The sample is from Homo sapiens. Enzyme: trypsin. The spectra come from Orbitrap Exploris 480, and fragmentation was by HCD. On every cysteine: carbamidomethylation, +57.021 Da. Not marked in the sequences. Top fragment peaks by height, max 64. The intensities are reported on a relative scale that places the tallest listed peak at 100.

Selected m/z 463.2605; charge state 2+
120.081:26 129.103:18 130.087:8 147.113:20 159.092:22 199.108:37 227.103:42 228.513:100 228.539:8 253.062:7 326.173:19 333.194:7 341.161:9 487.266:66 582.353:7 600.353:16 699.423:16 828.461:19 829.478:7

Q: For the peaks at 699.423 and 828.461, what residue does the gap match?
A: Taking the difference yields 129.038, in agreement with glutamate (E), residue mass 129.043.

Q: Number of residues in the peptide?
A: It contains 8 residues.

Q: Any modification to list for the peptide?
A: No modification to report.

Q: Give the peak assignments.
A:
ion	m/z
y(1) +K	147.113
y(2) +W	333.194
y(4) +PG	487.266
y(5) +L	600.353
y(6) +V	699.423
y(7) +E	828.461
b(2) +PE	227.103
b(3) +V	326.173
y(1)-H2O	129.103
y(1)-NH3	130.087
a(2)	199.108
int(PGW)	341.161
imm W	159.092

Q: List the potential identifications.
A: PEVLPGWK
Est. probability: 99%

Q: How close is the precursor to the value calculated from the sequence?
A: With a calculated m/z of 463.2607, the error comes to -0.5 ppm.

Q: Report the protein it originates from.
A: MICOS complex subunit MIC60 (IMMT, Q16891), residues 378 to 385.